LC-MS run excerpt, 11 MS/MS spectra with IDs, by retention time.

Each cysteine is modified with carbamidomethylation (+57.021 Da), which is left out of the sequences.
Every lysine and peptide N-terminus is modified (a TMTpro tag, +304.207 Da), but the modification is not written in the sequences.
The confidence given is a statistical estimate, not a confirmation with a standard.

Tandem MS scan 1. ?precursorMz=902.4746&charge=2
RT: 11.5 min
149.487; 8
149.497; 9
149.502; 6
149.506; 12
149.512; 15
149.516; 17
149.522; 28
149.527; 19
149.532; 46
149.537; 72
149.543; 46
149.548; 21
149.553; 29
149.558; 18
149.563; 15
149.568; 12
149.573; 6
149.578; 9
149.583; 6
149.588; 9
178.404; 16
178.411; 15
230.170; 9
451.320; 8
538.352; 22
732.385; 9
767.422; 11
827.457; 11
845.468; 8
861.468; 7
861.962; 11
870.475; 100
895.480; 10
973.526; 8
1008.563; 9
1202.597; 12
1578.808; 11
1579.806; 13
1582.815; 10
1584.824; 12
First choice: M[+15.9949]ESQLQNDSK
Certainty: high, 90%
Monoisotopic mass: 1802.9330 Da; Cleavages seen: 5 of 9; Protein: Structural maintenance of chromosomes protein 4 (SMC4, Q9NTJ3)
Interpreted peaks: {"870.48": "prec-CH4SO^2", "538.35": "y2", "1202.60": "b8-CH4SO", "767.42": "y4", "895.48": "y5", "732.39": "b4-CH4SO", "1008.56": "y6", "973.53": "b6-CH4SO", "845.47": "b5-CH4SO", "451.32": "y1"}

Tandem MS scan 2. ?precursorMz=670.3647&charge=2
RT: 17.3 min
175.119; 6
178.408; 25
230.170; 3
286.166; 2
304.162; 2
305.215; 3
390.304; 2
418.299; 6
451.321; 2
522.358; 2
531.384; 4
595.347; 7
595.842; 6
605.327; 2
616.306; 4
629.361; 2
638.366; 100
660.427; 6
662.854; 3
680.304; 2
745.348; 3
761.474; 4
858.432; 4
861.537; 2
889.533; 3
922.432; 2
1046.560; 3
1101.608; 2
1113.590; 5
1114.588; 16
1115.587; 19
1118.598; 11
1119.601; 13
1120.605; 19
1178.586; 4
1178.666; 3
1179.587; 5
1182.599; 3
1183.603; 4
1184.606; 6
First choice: LIETQM[+15.9949]ER
Certainty: high, 90%
Monoisotopic mass: 1338.7138 Da; Cleavages seen: 7 of 7; Protein: CCR4-NOT transcription complex subunit 3 (CNOT3, O75175)
Interpreted peaks: {"638.37": "prec-CH4SO^2", "175.12": "y1", "660.43": "b3", "418.30": "b1", "531.38": "b2", "858.43": "y7-CH4SO", "616.31": "y5-CH4SO", "761.47": "b4", "889.53": "b5", "745.35": "y6-CH4SO", "305.22": "intact tag", "390.30": "a1", "680.30": "y5", "861.54": "a5", "304.16": "y2", "922.43": "y7", "1101.61": "b7-CH4SO"}

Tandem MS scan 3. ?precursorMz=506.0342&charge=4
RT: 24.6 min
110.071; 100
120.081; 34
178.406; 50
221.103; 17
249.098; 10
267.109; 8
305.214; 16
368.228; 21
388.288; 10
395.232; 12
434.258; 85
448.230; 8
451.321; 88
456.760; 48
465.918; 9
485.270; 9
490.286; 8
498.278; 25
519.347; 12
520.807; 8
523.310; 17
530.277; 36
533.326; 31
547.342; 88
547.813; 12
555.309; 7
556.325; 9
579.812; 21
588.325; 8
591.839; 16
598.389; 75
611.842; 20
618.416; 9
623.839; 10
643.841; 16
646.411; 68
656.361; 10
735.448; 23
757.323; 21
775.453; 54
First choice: EIVEHM[+15.9949]VQHFK
Certainty: very high, 99%
Monoisotopic mass: 2020.1061 Da; Cleavages seen: 10 of 10; Protein: Protein argonaute-2 (AGO2, Q9UKV8)
Interpreted peaks: {"110.07": "immonium H", "451.32": "y1", "547.34": "b2", "434.26": "b1", "598.39": "y2", "646.41": "b3", "775.45": "b4", "456.76": "b5^2", "530.28": "b6^2", "120.08": "immonium F", "735.45": "y3", "368.23": "y3^2", "579.81": "b7^2", "523.31": "y6-CH4SO^2", "643.84": "b8^2", "305.21": "intact tag", "591.84": "y7-CH4SO^2", "519.35": "a2", "249.10": "EH-H2O internal", "623.84": "y7^2", "618.42": "a3", "267.11": "EH internal", "555.31": "y6^2"}

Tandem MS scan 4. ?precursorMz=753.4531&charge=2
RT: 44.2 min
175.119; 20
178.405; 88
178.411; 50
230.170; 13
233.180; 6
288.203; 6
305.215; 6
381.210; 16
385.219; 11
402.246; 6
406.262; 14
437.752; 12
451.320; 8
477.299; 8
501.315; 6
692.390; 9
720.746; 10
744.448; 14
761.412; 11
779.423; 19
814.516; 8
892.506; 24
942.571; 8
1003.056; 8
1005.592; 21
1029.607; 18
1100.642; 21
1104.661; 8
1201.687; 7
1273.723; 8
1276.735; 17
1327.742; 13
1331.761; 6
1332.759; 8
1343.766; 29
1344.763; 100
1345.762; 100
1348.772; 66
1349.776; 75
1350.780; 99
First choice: TASQSLLVNLR
Certainty: very high, 99%
Monoisotopic mass: 1504.8898 Da; Cleavages seen: 10 of 10
Interpreted peaks: {"892.51": "b6", "1100.64": "y10", "1005.59": "b7", "175.12": "y1", "779.42": "b5", "1029.61": "y9", "406.26": "b1", "744.45": "prec-H2O^2", "761.41": "b5-H2O", "385.22": "y3-NH3", "692.39": "b4", "814.52": "y7", "1104.66": "b8", "477.30": "b2", "942.57": "y8", "288.20": "y2", "501.32": "y4", "305.22": "intact tag", "402.25": "y3"}

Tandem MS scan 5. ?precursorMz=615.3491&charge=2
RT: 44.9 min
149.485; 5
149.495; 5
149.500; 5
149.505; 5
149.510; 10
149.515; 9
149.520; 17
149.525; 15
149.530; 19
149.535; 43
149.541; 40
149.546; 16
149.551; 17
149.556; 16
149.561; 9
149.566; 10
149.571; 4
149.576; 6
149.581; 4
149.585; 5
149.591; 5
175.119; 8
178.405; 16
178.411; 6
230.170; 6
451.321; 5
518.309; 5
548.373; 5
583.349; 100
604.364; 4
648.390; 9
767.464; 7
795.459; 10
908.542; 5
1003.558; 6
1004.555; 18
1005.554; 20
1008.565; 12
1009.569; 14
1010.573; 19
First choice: TLEFLM[+15.9949]R
Certainty: high, 90%
Monoisotopic mass: 1228.6810 Da; Cleavages seen: 4 of 6
Interpreted peaks: {"583.35": "prec-CH4SO^2", "795.46": "b4", "648.39": "b3", "175.12": "y1", "767.46": "a4", "908.54": "b5", "518.31": "y4-CH4SO"}

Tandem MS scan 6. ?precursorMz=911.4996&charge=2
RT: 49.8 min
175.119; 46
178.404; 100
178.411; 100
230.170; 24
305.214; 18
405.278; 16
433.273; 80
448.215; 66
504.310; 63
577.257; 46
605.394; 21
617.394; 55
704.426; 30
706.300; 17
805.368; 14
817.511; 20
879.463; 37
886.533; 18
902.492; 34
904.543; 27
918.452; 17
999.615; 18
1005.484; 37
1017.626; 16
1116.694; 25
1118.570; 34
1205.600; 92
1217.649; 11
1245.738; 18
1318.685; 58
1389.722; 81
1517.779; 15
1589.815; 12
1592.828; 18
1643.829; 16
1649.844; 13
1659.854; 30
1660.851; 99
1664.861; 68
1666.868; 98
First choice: QAISLSLVEEGSER
Certainty: very high, 99%
Monoisotopic mass: 1820.9804 Da; Cleavages seen: 11 of 13; Protein: Tight junction-associated protein 1 (TJAP1, Q5JTD0)
Interpreted peaks: {"1205.60": "y11", "1389.72": "y13", "433.27": "b1", "448.22": "y4", "504.31": "b2", "1318.69": "y12", "617.39": "b3", "175.12": "y1", "577.26": "y5", "1005.48": "y9", "1118.57": "y10", "902.49": "prec-H2O^2", "704.43": "b4", "904.54": "b6", "1116.69": "b8", "817.51": "b5", "1245.74": "b9", "886.53": "b6-H2O", "305.21": "intact tag", "999.62": "b7-H2O", "706.30": "y6", "918.45": "y8", "405.28": "a1", "1017.63": "b7", "805.37": "y7"}

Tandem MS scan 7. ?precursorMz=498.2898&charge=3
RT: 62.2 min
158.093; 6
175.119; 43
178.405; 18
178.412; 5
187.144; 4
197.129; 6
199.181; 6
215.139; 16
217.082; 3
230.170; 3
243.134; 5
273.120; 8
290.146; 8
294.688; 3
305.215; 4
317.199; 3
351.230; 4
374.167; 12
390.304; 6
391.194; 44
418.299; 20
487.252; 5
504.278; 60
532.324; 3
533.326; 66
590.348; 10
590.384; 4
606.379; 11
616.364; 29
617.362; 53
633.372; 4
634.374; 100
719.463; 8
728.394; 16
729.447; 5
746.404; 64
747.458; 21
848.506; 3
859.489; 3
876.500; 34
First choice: IDTIEIITDR
Certainty: very high, 99%
Monoisotopic mass: 1491.8469 Da; Cleavages seen: 9 of 9; Protein: Heterogeneous nuclear ribonucleoproteins A2/B1 (HNRNPA2B1, P22626)
Interpreted peaks: {"634.37": "b3", "533.33": "b2", "746.40": "y6", "504.28": "y4", "617.36": "y5", "391.19": "y3", "175.12": "y1", "876.50": "b5", "616.36": "b3-H2O", "747.46": "b4", "418.30": "b1", "215.14": "TI internal", "728.39": "y6-H2O", "374.17": "y3-NH3", "606.38": "a3", "290.15": "y2", "273.12": "y2-NH3", "719.46": "a4", "197.13": "TI-H2O internal", "390.30": "a1", "158.09": "y1-NH3", "243.13": "IE internal", "729.45": "b4-H2O", "487.25": "y4-NH3", "187.14": "TI-CO internal", "305.22": "intact tag", "859.49": "y7", "848.51": "a5", "217.08": "DT internal"}

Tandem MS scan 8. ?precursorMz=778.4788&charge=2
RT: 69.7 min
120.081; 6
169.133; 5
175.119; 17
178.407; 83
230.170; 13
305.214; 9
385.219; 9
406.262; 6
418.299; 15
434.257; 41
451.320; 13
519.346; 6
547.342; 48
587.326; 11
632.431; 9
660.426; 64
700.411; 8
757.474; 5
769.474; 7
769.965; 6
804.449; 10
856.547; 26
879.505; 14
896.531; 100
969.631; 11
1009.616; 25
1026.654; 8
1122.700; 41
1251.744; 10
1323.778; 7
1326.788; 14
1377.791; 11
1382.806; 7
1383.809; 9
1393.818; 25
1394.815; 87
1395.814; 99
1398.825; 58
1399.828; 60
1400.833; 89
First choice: ELLPVIGQNLR
Certainty: very high, 99%
Monoisotopic mass: 1554.9418 Da; Cleavages seen: 8 of 10; Protein: Protein HIRA (HIRA, P54198)
Interpreted peaks: {"896.53": "y8", "660.43": "b3", "547.34": "b2", "1122.70": "y10", "434.26": "b1", "856.55": "b5", "1009.62": "y9", "175.12": "y1", "879.51": "y8-NH3", "587.33": "y5", "969.63": "b6", "632.43": "a3", "385.22": "y3-NH3", "305.21": "intact tag", "1026.65": "b7", "700.41": "y6", "769.47": "prec-H2O^2", "519.35": "a2", "406.26": "a1", "769.97": "prec-NH3^2", "757.47": "b4"}

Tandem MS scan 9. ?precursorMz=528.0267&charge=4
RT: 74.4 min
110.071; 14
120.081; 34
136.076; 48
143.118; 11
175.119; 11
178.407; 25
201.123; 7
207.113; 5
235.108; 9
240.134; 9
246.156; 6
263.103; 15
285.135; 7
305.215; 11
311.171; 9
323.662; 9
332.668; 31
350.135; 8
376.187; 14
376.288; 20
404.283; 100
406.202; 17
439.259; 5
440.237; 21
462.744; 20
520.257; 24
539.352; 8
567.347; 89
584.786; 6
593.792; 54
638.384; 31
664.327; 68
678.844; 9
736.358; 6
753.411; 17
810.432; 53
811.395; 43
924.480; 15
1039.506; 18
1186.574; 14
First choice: VYADGIFDLFHSGHAR
Certainty: very high, 99%
Monoisotopic mass: 2108.0764 Da; Cleavages seen: 13 of 15
Interpreted peaks: {"404.28": "b1", "567.35": "b2", "664.33": "y6", "593.79": "y10^2", "810.43": "b5", "136.08": "immonium Y", "811.40": "y7", "120.08": "immonium F", "638.38": "b3", "332.67": "y6^2", "520.26": "y9^2", "440.24": "y4", "376.29": "a1", "462.74": "y8^2", "1039.51": "y9", "406.20": "y7^2", "753.41": "b4", "263.10": "FD internal", "924.48": "y8", "110.07": "immonium H", "376.19": "IFD internal", "1186.57": "y10", "305.22": "intact tag", "175.12": "y1", "323.66": "y6-H2O^2", "235.11": "YA internal", "678.84": "y12^2", "350.14": "YAD internal", "539.35": "a2", "285.14": "FH internal", "246.16": "y2", "736.36": "y13^2", "584.79": "y10-H2O^2", "207.11": "YA-CO internal"}

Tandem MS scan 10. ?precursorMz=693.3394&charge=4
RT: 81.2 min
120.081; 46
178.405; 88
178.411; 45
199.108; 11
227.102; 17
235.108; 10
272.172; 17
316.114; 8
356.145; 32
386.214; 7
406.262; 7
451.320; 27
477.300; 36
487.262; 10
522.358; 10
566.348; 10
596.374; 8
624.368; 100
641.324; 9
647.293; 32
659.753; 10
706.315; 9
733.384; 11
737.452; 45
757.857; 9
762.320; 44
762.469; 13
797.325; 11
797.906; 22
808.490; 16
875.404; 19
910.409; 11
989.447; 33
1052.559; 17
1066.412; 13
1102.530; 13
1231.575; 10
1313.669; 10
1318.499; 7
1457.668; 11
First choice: TAFLAEDFNPEEINLDCTNPR
Certainty: very high, 99%
Monoisotopic mass: 2769.3241 Da; Cleavages seen: 16 of 20; Protein: Rab-like protein 3 (RABL3, Q5HYI8)
Interpreted peaks: {"624.37": "b3", "120.08": "immonium F", "737.45": "b4", "762.32": "y6", "477.30": "b2", "989.45": "y8", "356.15": "PEE internal", "647.29": "y5", "875.40": "y7", "1052.56": "b7", "272.17": "y2", "227.10": "PE internal", "808.49": "b5", "1102.53": "y9", "1457.67": "y12", "199.11": "PE-CO internal", "1313.67": "b9", "487.26": "y4", "1231.58": "y10", "316.11": "AED internal", "596.37": "a3", "386.21": "y3", "406.26": "b1"}

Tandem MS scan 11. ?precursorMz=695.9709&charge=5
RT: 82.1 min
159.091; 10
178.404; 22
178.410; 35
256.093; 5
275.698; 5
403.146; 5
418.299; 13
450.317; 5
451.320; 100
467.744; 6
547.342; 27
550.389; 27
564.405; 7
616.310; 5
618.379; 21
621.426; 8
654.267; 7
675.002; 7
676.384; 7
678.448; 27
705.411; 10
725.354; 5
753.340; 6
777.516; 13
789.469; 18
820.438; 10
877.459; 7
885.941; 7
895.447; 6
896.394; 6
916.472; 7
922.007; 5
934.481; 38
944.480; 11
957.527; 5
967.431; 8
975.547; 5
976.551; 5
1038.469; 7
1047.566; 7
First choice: LEASDGGLDSAELAAELGMEHQAVVGAVK
Certainty: very high, 99%
Monoisotopic mass: 3474.8161 Da; Cleavages seen: 16 of 28; Protein: Phenylalanine--tRNA ligase alpha subunit (FARSA, Q9Y285)
Interpreted peaks: {"451.32": "y1", "934.48": "b7", "678.45": "y4", "550.39": "y2", "547.34": "b2", "618.38": "b3", "418.30": "b1", "777.52": "y5", "705.41": "b4", "820.44": "b5", "621.43": "y3", "676.38": "y17^3", "916.47": "b7-H2O", "877.46": "b6", "1047.57": "b8", "403.15": "EASD internal", "922.01": "y15^2", "275.70": "y2^2", "957.53": "y16^2"}

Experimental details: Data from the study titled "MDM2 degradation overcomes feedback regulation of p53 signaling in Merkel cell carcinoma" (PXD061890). Taxonomy: Homo sapiens. The study tests whether degrading MDM2 (KTX-049, KT-253) activates p53 more potently than inhibiting it (DS-3032) in Merkel cell carcinoma. In this dataset, virus-positive MCC cell lines MKL-1 and WaGa were treated in triplicate with DMSO, KTX-049 or DS-3032 for 1 or 24 h. Their proteomes were profiled by TMT multiplexing, with each run being one fraction of a cell-line plex. Digestion enzyme: trypsin. Mass spectrometer Orbitrap Fusion Lumos, fragmentation HCD.